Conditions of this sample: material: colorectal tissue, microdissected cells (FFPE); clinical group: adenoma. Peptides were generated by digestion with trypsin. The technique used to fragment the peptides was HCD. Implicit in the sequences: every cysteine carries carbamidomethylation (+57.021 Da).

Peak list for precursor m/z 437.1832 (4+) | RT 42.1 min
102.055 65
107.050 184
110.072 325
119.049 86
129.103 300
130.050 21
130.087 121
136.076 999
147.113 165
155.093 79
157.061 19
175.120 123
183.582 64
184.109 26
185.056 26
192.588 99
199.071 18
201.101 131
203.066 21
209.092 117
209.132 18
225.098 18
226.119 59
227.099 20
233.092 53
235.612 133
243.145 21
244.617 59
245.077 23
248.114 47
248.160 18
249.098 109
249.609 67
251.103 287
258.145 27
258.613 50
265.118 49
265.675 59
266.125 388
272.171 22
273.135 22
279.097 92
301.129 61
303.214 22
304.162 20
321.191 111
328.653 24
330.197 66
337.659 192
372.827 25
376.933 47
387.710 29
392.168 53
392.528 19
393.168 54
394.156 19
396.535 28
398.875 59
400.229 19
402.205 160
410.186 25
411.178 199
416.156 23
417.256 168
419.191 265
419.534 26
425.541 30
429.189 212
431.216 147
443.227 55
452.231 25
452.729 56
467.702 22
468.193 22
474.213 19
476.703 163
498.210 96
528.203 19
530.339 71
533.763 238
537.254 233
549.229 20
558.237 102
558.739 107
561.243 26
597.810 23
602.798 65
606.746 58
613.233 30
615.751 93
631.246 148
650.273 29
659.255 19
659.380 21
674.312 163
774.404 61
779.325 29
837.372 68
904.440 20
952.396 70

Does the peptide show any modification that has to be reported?
Negative.

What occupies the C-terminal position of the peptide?
Lysine, K.

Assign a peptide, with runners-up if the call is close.
HQYSDYDYHSSSEK
Assignment confidence: almost certain
Other possibilities: -

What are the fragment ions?
- 102.055: immonium E
- 110.072: immonium H
- 129.103: y1-H2O
- 130.087: y1-NH3
- 136.076: immonium Y
- 147.113: y1
- 185.056: int(SD-H2O)
- 203.066: int(SD)
- 225.098: int(HS)
- 233.092: int(YS-H2O)
- 248.114: b2-H2O
- 249.098: b2-NH3
- 249.609: b4-H2O^2
- 251.103: int(YS)
- 258.145: y2-H2O
- 258.613: b4^2
- 266.125: b2
- 273.135: int(YH-CO)
- 279.097: int(DY)
- 301.129: int(YH)
- 328.653: y6-H2O^2
- 337.659: y6^2
- 410.186: y7-H2O^2
- 411.178: b3-H2O
- 416.156: int(DYH)
- 419.191: y7^2
- 429.189: b3
- 467.702: y8-H2O^2
- 468.193: y8-NH3^2
- 476.703: y8^2
- 498.210: b4-H2O
- 537.254: y5
- 549.229: y9-H2O^2
- 558.237: y9^2
- 558.739: y9^2 isotope
- 606.746: y10-H2O^2
- 613.233: b5-H2O
- 615.751: y10^2
- 631.246: b5
- 674.312: y6
- 837.372: y7
- 952.396: y8